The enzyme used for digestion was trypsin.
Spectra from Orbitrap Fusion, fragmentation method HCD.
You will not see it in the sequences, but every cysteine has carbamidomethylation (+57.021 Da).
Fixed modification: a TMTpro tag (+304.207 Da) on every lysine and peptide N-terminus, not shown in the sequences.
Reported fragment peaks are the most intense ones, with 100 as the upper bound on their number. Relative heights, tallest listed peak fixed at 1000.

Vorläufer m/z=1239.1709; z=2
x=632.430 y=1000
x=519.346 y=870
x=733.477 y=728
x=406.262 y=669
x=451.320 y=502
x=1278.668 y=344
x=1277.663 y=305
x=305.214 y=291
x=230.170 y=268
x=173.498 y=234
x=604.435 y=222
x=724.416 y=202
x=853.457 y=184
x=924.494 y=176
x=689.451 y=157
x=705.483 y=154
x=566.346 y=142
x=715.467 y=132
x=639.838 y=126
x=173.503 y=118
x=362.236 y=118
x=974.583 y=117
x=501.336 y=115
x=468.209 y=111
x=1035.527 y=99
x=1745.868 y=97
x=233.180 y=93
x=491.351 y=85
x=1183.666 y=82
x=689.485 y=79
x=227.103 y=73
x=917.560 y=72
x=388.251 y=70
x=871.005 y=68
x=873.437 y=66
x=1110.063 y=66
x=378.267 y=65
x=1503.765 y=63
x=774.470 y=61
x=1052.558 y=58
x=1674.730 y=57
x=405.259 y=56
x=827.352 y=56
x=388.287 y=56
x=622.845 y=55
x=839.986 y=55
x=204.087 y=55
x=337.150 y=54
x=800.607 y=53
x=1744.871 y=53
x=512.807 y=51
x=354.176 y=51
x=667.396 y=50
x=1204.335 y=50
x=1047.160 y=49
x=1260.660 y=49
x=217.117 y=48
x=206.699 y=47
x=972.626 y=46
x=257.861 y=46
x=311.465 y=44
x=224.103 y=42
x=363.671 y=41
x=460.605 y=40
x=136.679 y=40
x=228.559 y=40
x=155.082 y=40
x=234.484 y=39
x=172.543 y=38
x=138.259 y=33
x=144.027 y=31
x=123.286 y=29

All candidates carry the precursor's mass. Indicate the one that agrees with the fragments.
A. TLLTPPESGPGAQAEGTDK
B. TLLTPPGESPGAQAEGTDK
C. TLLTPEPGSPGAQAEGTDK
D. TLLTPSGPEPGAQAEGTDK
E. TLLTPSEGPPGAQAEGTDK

Option D. Totals of matched b and y ions: 13 for A, 13 for B, 13 for C, 16 for D and 14 for E.

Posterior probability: 0.99
Matched peaks:
ion	m/z
b3	632.430
b2	519.346
b4	733.477
b1	406.262
y1	451.320
y10 iso1	1278.668
y10	1277.663
whole tag	305.214
a3	604.435
y4	724.416
y5	853.457
y6	924.494
a4	705.483
y2	566.346
b4-H2O	715.467
b7	974.583
b2-H2O	501.336
internal-PSGPE	468.209
y7-NH3	1035.527
y15 iso1	1745.868
a2	491.351
internal-PE	227.103
b6	917.560
a1	378.267
y12	1503.765
y7	1052.558
y15	1744.871
internal-PGAQ	354.176
y3	667.396
internal-GP	155.082